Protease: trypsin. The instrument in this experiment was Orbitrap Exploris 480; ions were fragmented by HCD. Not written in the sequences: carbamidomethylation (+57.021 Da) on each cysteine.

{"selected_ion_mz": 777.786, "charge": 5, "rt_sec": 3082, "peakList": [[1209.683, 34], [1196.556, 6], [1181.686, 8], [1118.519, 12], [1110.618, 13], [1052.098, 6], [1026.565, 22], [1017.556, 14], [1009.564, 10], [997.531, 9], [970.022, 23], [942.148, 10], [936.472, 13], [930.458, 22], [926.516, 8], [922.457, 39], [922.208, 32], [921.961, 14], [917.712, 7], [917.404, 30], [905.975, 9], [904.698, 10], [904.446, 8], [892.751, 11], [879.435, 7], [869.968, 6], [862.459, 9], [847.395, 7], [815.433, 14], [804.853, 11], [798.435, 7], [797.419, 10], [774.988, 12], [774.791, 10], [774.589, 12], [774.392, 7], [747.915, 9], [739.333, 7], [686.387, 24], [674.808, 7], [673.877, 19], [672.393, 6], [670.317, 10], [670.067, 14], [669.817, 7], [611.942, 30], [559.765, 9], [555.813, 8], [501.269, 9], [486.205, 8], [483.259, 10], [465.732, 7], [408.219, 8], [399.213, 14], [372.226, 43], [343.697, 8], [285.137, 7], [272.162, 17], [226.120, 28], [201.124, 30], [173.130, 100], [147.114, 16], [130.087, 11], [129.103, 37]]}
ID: SIAIMRPNNLVHFTESKLPQMETEGMDEGKEPQK
Probability correct: 99%
Modifications: none
Elemental formula: C166H270N46O55S3
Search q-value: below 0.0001
Measured neutral mass: 3883.894 Da
Residues whose order the peaks leave open: S1-I2, I4-R6, P7-N9, T14-E15, P19-Q20, T23-E24, G29-K30, P32-Q33
Peak identities: y1-H2O 129.103 | y1-NH3 130.087 | y1 147.114 | a2 173.130 | b2 201.124 | internal PQ 226.120 | b3 272.162 | internal HF 285.137 | y6++ 343.697 | y3 372.226 | y7-H2O++ 399.213 | y7++ 408.219 | y8++ 465.732 | y4-H2O 483.259 | internal PQME 486.205 | y4 501.269 | b10++ 555.813 | y10++ 559.765 | y16+++ 611.942 | b6 672.393 | b12++ 673.877 | y12++ 674.808 | y6 686.387 | y13++ 739.333 | precursor-NH3^5 774.392 | precursor-NH3^5 13C 774.589 | precursor-NH3^5 13C2 774.791 | precursor-NH3^5 13C3 774.988 | y7-H2O 797.419 | y14++ 804.853 | y7 815.433 | b15++ 862.459 | y23+++ 892.751 | b16++ 905.975 | y16++ 917.404 | y8 930.458 | b25+++ 942.148 | b17++ 970.022 | b9 997.531 | b18-H2O++ 1017.556 | b18++ 1026.565 | b10 1110.618 | y10 1118.519 | a11 1181.686 | y21++ 1196.556 | b11 1209.683